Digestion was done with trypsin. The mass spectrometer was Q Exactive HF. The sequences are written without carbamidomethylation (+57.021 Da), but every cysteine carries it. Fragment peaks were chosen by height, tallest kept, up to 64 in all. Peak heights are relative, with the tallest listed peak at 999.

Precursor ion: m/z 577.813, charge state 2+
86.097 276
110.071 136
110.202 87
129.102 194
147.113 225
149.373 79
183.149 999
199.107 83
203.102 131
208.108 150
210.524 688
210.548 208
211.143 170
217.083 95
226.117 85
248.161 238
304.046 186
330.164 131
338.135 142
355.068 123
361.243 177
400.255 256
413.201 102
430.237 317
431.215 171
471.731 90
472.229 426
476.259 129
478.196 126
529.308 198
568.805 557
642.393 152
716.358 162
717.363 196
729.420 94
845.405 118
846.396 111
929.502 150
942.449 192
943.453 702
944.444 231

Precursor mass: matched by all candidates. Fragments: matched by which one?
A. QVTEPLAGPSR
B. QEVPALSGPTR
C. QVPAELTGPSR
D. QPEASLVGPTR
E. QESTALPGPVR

D, namely QPEASLVGPTR.

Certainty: 99%
Peaks accounted for: 86.097 (imm(L/I)); 208.108 (b2-H2O); 226.117 (b2); 338.135 (b3-NH3); 430.237 (y4); 529.308 (y5); 568.805 (precursor-H2O++); 642.393 (y6); 729.420 (y7); 929.502 (y9)